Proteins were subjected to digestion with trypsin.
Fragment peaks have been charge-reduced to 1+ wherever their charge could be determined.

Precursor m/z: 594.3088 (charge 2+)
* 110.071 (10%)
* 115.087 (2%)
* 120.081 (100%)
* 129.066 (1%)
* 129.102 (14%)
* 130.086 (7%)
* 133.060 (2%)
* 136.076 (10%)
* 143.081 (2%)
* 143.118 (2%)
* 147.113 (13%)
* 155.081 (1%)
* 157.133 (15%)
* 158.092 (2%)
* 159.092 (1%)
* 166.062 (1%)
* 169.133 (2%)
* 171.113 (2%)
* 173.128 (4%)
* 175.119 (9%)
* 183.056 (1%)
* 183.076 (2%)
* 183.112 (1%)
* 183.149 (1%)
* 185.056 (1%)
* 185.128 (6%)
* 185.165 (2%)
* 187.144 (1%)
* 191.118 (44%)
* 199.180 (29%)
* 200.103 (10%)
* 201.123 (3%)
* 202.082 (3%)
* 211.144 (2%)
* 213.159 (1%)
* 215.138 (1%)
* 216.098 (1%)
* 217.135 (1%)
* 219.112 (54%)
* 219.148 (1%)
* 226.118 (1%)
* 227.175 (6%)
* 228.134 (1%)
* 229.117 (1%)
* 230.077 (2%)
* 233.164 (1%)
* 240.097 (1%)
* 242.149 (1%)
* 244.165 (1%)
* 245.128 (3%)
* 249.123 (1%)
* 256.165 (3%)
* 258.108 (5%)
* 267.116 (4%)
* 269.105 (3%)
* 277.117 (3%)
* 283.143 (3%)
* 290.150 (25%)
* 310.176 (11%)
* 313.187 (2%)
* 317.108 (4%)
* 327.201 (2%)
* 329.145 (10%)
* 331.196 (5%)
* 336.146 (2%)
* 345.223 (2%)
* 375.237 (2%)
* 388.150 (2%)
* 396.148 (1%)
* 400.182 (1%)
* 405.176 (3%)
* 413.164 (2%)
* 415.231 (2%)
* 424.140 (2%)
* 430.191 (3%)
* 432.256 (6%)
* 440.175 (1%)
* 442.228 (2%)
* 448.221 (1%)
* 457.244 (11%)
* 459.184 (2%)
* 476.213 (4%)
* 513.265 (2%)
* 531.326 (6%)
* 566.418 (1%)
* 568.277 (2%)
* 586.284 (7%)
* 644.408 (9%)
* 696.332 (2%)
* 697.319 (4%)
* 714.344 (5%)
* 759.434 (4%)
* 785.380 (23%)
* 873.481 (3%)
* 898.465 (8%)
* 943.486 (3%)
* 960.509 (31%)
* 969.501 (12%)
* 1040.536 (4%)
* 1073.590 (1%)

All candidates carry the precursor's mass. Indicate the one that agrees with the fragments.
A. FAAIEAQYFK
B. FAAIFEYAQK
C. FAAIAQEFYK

Candidate C. How many b and y ions does each candidate match? 8 for A, 7 for B and 11 for C.

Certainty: 0.99
Assignments: 120.08: imm F, 219.11: b2+, 191.12: a2+, 290.15: b3+, 785.38: y6+, 157.13: int. AI-CO, 129.10: y1-H2O+, 147.11: y1+, 969.50: y8+, 457.24: y3+, 310.18: y2+, 329.15: int. AQE, 200.10: int. AQ, 136.08: imm Y, 898.47: y7+, 130.09: y1-NH3+, 586.28: y4+, 185.13: int. AI, 258.11: int. QE, 714.34: y5+, 1040.54: y9+, 476.21: int. AQEF, 697.32: y5-NH3+, 405.18: int. QEF, 256.17: int. AAI, 277.12: int. EF, 568.28: y4-H2O+, 115.09: int. AA-CO, 442.23: int. IAQE, 327.20: int. AAIA, 313.19: int. IAQ, 143.08: int. AA, 696.33: y5-H2O+, 240.10: int. QE-H2O, 249.12: int. EF-CO